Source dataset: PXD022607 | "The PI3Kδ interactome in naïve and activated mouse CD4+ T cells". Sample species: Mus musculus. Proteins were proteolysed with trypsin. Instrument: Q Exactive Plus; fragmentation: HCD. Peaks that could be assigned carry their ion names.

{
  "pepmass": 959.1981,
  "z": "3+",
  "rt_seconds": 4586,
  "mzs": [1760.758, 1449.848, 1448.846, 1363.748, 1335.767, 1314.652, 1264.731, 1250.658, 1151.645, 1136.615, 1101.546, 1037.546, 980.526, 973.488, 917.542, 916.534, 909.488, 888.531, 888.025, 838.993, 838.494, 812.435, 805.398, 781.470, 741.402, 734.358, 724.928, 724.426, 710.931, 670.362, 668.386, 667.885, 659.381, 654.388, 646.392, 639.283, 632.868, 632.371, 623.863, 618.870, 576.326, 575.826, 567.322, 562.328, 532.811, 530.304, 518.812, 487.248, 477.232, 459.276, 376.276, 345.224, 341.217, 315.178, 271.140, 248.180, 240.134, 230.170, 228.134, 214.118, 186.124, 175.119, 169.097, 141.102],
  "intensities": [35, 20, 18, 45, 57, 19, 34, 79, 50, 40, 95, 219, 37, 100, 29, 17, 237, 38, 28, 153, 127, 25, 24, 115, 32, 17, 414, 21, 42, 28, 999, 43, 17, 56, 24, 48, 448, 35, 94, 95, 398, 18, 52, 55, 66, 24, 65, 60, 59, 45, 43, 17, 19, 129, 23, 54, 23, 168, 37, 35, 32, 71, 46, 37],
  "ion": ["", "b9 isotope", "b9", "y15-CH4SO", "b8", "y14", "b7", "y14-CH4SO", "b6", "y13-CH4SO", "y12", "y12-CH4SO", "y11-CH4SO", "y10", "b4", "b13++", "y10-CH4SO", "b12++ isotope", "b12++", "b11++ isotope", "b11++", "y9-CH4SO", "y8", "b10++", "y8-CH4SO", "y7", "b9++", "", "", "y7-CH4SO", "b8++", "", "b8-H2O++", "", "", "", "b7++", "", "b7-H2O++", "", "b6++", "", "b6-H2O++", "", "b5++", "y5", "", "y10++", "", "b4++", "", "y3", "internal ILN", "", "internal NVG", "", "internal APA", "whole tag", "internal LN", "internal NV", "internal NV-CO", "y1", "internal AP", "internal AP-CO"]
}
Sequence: (tmt)-EK(tmt)SNFSLAILNVGAPAAGM(ox)NAAVR (confidence 99%)
PTMs: a TMT 6/10/11-plex tag on the N-terminus, a TMT 6/10/11-plex tag on K2 and oxidation on M19
Elemental formula: C120[13C]8H213N33[15N]2O37S
Calculated mass: 2874.5791 Da
Error: -2.3 ppm
Share of listed intensity explained: 85%
Backbone bonds with an ion: 16 of 23
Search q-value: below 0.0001
Protein's organism: Mus musculus
Order not fixed by the main ion series: E1-N4, P15-A16, G18-M19, N20-A21, A22-V23